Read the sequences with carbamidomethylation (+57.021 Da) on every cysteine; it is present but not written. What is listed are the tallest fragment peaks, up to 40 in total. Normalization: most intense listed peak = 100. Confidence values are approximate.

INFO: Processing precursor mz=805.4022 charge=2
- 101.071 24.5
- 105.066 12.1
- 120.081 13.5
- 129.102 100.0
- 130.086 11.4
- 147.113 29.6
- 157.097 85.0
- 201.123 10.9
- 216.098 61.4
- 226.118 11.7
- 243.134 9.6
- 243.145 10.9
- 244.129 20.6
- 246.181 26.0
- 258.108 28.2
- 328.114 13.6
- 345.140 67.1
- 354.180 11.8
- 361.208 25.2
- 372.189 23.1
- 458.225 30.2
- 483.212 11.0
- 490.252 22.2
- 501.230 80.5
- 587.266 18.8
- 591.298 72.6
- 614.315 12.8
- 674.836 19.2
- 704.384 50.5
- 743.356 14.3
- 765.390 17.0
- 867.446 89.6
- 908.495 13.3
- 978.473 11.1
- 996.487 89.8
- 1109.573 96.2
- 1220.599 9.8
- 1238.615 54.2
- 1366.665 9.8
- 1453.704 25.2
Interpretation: [Carbamyl]-LSQELEYLTEDVK 99%
PTMs: carbamylation on the N-terminus
Theoretical neutral mass: 1608.7883 Da
Precursor error: +1.0 ppm
Backbone bonds with an ion: 12 of 12
Protein: Nucleoprotein TPR (TPR, P12270)
Organism: Homo sapiens
Measured neutral mass: 1608.790 Da
Residues whose order the peaks leave open: none
Peak identities: imm. Q at 101.07, a1 at 129.10, y1-NH3 at 130.09, y1 at 147.11, b1 at 157.10, SQ internal at 216.10, b2-H2O at 226.12, EL internal at 243.13, b2 at 244.13, y2 at 246.18, QE internal at 258.11, SQE internal at 345.14, b3-H2O at 354.18, y3 at 361.21, b3 at 372.19, SQEL internal at 458.23, y4 at 490.25, b4 at 501.23, y5 at 591.30, b5 at 614.32, y11-H2O²⁺ at 674.84, y6 at 704.38, b6 at 743.36, y7 at 867.45, y8-H2O at 978.47, y8 at 996.49, y9 at 1109.57, y10-H2O at 1220.60, y10 at 1238.62, y11 at 1366.67, y12 at 1453.70

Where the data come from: Biological source: Homo sapiens. Sample details: material: cells; strain: 143B.TK- and its rho0 derivative (mixed); method: SILAC labelling, Q Exactive; silac mix: rho0 cells versus parental 143B.TK- cells. The peptides result from digestion with trypsin. For these spectra the fragmentation method was HCD.